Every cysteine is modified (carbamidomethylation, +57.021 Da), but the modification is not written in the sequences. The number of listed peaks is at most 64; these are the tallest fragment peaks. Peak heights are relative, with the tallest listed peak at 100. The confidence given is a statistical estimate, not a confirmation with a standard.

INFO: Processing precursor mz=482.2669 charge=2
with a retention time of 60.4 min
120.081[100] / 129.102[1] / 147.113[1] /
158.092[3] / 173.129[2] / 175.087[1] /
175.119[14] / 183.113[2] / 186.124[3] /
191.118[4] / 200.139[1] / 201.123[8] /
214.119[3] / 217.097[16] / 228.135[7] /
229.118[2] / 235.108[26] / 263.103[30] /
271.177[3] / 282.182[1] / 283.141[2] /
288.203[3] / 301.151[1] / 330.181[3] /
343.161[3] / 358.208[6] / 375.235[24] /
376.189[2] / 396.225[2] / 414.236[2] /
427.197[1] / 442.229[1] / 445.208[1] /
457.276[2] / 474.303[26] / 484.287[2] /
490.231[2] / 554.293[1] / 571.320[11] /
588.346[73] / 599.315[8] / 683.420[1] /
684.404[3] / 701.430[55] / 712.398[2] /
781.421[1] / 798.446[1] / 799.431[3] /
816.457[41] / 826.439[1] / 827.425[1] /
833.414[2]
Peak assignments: y1+ +R (175.119), y2+ +L (288.203), y3+ +S (375.235), y4+ +V (474.303), y5+ +N (588.346), y6+ +I (701.430), y7+ +D (816.457), b2+ +FD (263.103), b3+ +I (376.189), b4+ +N (490.231), y1-NH3+ (158.092), y2-NH3+ (271.177), y3-NH3+ (358.208), y4-NH3+ (457.276), y5-NH3+ (571.320), y6-H2O+ (683.420), y6-NH3+ (684.404), y7-H2O+ (798.446), y7-NH3+ (799.431), a2+ (235.108), internal SL-CO (173.129), internal SL-H2O (183.113), internal NV-CO (186.124), internal IN-CO (200.139), internal SL (201.123), internal NV (214.119), internal IN (228.135), internal DI (229.118), internal NVS-H2O (283.141), internal NVS (301.151), internal DIN (343.161), internal INVS (414.236), internal DINV (442.229), Imm-F (120.081)
Plausible peptides:
* FDINVSLR: 99%
Modifications: none | Elemental formula: C43H70N12O13 | Theoretical neutral mass: 962.5185 Da | Mass error: +0.7 ppm | Explained intensity: 90% | Bond coverage: 7 of 7 | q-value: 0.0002 | Protein: Aspartyl/glutamyl-tRNA(Asn/Gln) amidotransferase subunit B (gatB, A0A857DJY0) | Location: 201-208 | Organism: Dehalobacter restrictus | Stretches of unproven order: none

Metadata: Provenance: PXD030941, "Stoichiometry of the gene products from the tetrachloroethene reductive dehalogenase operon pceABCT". Species of origin: Dehalobacter restrictus. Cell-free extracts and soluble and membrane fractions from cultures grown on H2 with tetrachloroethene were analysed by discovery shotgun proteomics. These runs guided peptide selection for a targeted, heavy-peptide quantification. The protease used was trypsin. Mass spectrometer Orbitrap Exploris 480, fragmentation HCD.